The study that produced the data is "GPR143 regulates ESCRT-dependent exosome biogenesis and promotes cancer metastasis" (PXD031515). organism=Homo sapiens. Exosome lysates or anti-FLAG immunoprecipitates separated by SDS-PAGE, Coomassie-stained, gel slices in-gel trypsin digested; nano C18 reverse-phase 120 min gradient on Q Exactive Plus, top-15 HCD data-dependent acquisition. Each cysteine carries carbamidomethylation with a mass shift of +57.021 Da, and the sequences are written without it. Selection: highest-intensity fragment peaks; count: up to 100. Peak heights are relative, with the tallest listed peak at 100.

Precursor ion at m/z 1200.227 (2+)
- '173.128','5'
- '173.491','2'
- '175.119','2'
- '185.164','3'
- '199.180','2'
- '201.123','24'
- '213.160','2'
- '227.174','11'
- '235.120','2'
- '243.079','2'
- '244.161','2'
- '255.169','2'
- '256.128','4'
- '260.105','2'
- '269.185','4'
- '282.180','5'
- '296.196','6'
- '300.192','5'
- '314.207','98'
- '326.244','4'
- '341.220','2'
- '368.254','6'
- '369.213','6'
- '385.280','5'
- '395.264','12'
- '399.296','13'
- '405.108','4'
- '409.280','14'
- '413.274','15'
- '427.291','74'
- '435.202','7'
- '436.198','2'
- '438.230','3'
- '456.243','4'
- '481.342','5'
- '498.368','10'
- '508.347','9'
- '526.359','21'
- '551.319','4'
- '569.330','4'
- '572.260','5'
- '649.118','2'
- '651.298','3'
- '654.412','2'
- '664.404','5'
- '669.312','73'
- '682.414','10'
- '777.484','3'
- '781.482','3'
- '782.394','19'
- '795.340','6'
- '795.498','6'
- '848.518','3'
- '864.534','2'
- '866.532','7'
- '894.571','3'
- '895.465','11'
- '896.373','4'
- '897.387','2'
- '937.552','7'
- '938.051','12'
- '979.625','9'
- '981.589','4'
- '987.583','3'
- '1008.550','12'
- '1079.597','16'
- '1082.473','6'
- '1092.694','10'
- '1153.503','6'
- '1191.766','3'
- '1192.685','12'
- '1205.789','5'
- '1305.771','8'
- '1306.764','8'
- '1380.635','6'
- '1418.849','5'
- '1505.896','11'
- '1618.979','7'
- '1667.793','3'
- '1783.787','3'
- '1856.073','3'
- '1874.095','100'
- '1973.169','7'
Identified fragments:
  435.202 y3
  572.260 y4
  669.312 y5
  782.394 y6
  1008.550 y8
  1079.597 y9
  1192.685 y10
  1305.771 y11
  1418.849 y12
  1505.896 y13
  1618.979 y14
  1874.095 y17
  937.552 y17++
  1973.169 y18
  201.123 b2
  314.207 b3
  427.291 b4
  526.359 b5
  781.482 b8
  894.571 b9
  981.589 b10
  1856.073 y17-H2O
  296.196 b3-H2O
  409.280 b4-H2O
  508.347 b5-H2O
  173.128 a2
  399.296 a4
  498.368 a5
  185.164 int(LV-CO)
  199.180 int(LL-CO)
  213.160 int(LV)
  227.174 int(LL)
  235.120 int(PH)
  256.128 int(PSA)
  326.244 int(LLV)
  369.213 int(PSAL)
  456.243 int(PSALS)
  569.330 int(PSALSL)
  436.198 y3 isotope
  938.051 y17++ isotope
  1306.764 y11 isotope
Matches:
1. SLLLVPSALSLLLALLLPHCQK (99%)
Chemical formula: C112H195N27O28S
Bonds covered: 15 of 21
Protein match: Ubiquitin-associated domain-containing protein 2 (UBAC2, Q8NBM4)
Residues: 18-39
Taxon: Homo sapiens